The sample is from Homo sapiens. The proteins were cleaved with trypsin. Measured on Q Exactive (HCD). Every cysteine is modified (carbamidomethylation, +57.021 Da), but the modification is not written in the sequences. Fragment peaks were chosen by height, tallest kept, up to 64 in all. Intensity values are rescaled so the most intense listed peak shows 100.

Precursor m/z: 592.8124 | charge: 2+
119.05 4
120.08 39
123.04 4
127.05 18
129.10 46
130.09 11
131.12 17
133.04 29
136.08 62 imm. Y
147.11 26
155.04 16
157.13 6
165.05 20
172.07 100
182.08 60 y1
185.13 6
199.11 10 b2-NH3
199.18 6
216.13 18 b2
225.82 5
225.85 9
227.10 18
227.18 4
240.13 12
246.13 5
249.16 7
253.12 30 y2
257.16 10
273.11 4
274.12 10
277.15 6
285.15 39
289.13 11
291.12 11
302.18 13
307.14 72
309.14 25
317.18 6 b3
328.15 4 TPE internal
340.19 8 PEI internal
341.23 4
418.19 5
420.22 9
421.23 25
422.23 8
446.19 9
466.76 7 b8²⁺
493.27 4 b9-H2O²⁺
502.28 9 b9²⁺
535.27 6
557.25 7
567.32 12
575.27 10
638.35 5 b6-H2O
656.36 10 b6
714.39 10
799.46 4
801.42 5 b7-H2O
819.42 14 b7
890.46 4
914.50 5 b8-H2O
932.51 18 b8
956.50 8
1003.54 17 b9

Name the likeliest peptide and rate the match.
1) SKTPEIYLAY (99%)

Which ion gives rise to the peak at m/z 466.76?
Peak at m/z 466.76, assigned b8²⁺: the first 8 residues (SKTPEIYL), charge 2+.

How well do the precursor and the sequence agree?
From the calculated m/z, 592.8135, an error of -1.9 ppm follows.